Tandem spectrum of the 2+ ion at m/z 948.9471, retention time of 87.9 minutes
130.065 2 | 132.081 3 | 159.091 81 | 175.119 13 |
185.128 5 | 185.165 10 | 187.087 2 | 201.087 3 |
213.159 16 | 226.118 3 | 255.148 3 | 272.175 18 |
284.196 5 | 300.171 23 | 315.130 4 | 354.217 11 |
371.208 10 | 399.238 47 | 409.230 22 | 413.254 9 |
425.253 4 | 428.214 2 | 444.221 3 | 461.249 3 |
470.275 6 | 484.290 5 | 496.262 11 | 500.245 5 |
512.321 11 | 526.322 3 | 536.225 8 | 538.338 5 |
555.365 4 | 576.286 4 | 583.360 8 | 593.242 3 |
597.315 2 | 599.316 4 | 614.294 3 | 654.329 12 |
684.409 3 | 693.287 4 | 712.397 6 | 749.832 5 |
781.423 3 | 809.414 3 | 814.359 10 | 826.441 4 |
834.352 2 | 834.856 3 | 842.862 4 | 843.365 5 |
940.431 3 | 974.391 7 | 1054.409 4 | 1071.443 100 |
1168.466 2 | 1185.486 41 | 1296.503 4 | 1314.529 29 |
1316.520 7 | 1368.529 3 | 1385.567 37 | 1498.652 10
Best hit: VLWLAENPC[Carbamidomethyl]C[Carbamidomethyl]GTSPHR
Probability: 99%
Alternative assignments: none
Modifications: carbamidomethylation on C9 and carbamidomethylation on C10
Elemental formula: C81H125N25O24S2
Precursor neutral mass: 1895.880 Da
Order not fixed by the main ion series: V1-L2, P14-H15
Fragment assignments:
159.09: imm. W
175.12: y1+
185.13: int(LA)
185.17: a2+
201.09: int(AE)
213.16: b2+
272.18: int(LW-CO)
300.17: int(LW)
315.13: int(AEN)
371.21: int(WLA)
399.24: b3+
409.23: y3+
413.25: int(LWL)
428.21: int(LAEN)
484.29: int(LWLA)
496.26: y4+
500.25: int(WLAE)
512.32: b4+
536.23: y9++
555.37: a5+
583.36: b5+
593.24: y10++
597.32: y5+
654.33: y6+
684.41: a6+
693.29: y12++
712.40: b6+
749.83: y13++
809.41: b7-NH3+
814.36: y7+
826.44: b7+
834.35: y14-NH3++
834.86: y14-NH3++ isotope
842.86: y14++
843.37: y14++ isotope
940.43: precursor-NH3++
974.39: y8+
1054.41: y9-NH3+
1071.44: y9+
1168.47: y10-NH3+
1185.49: y10+
1314.53: y11+
1368.53: y12-NH3+
1385.57: y12+
1498.65: y13+

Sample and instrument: Material from Homo sapiens was analysed. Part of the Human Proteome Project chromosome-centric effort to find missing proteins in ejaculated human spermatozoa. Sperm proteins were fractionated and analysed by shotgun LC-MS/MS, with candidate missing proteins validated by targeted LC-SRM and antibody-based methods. Proteins were proteolysed with trypsin. Fragmentation: HCD.